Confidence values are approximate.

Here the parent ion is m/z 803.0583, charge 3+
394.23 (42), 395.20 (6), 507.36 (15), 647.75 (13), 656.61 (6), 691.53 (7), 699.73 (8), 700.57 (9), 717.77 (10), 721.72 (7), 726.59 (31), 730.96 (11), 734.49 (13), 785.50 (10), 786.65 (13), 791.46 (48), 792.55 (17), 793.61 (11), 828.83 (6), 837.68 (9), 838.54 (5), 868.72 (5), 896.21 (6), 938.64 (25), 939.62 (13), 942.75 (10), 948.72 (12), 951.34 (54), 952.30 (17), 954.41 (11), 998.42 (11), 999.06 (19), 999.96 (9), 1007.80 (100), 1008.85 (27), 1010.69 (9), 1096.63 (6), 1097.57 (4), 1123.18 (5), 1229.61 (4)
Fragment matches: y3+ (394.23), y3+ M+1 (395.20), y4+ (507.36), b11++ (656.61), b13-H2O++ (726.59), y6+ (734.49), b7+ (785.50), y7+ (791.46), y7+ M+1 (792.55), b15++ (837.68), y15++ (868.72), y8+ (938.64), y8+ M+1 (939.62), b17++ (951.34), b18++ (1007.80), y10+ (1096.63), y10+ M+1 (1097.57)
Plausible peptides: {"[+43.0058]-SIDNKALYDTFSAFGNILSC[+57.0215]K": 0.55, "SIDNK[+43.0058]ALYDTFSAFGNILSC[+57.0215]K": 0.35}
Precursor neutral mass: 2406.153 Da

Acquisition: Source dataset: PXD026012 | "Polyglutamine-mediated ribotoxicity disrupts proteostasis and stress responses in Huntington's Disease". Organisms in this study: Homo sapiens and Mus musculus. The sample: method: CID, ion trap MS/MS peak list (MaxQuant). Cleaved with trypsin. Expect fragment mass errors of up to 0.5 m/z.